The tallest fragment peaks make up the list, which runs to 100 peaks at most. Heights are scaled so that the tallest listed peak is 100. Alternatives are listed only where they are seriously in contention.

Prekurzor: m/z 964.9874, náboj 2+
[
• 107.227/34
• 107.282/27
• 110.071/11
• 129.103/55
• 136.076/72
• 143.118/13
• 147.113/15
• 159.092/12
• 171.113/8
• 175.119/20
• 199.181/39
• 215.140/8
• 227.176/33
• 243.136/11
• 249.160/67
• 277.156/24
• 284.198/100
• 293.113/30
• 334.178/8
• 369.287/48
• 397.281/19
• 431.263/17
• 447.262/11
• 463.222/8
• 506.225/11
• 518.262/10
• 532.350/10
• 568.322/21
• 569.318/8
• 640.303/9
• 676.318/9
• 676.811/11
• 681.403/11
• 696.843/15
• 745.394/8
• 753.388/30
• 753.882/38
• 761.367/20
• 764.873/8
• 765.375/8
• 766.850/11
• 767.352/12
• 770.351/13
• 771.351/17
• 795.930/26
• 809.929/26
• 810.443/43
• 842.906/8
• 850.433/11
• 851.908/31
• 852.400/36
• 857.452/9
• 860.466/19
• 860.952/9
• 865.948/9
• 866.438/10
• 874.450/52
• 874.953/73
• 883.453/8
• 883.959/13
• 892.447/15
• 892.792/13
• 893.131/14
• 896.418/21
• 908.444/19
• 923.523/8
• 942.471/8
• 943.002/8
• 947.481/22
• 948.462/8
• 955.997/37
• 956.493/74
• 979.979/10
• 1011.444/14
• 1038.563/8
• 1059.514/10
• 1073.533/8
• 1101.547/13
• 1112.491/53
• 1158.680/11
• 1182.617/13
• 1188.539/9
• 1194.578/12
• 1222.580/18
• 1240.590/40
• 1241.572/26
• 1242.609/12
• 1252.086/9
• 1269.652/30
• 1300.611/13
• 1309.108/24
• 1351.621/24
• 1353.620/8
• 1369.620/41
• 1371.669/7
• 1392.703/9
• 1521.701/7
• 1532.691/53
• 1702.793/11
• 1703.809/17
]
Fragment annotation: y7 (896.418), y8 +D (1011.444), y8(2+) (506.225), y9 +T (1112.491), y10 +K (1240.590), y11 +E (1369.620), y12 +Y (1532.691), y12(2+) (766.850), y14 +GI (1702.793), y14(2+) (851.908), y15(2+) +L (908.444), b2 +LL (227.176), b3 +G (284.198), b4 +I (397.281), b13(2+) (753.388), b14(2+) +L (809.929), b15(2+) +E (874.450), y2-18 (293.113), y10-18 (1222.580), y11-18 (1351.621), y11-18(2+) (676.318), y11-17(2+) (676.811), y14-18(2+) (842.906), a2 (199.181), a4 (369.287), int. GIY (334.178), int. LGIY (447.262), int. GIYE (463.222), imm Y (136.076), y12(2+) 13C (767.352), b15(2+) 13C (874.953), y14 13C (1703.809)
Putative IDs:
#1 LLGIYEKTDRDSNLEY - weak
#2 ILGIYEKTDRDSNLEY - weak
The sequence fits with Ile and with Leu.

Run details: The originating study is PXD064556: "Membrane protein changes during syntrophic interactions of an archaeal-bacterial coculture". Species listed for the study: Nitratidesulfovibrio vulgaris str. Hildenborough and Methanococcus maripaludis S2. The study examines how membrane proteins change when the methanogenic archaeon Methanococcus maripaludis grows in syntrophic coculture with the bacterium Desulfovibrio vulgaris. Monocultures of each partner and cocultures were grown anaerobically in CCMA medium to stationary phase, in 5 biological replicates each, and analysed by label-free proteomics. Recorded for this sample: treatment: monoculture; material: whole cells; medium: CCMA medium, anaerobic, 37 °C; time: stationary phase. Proteins were cut into peptides with trypsin. Measured on Orbitrap Exploris 480 (HCD).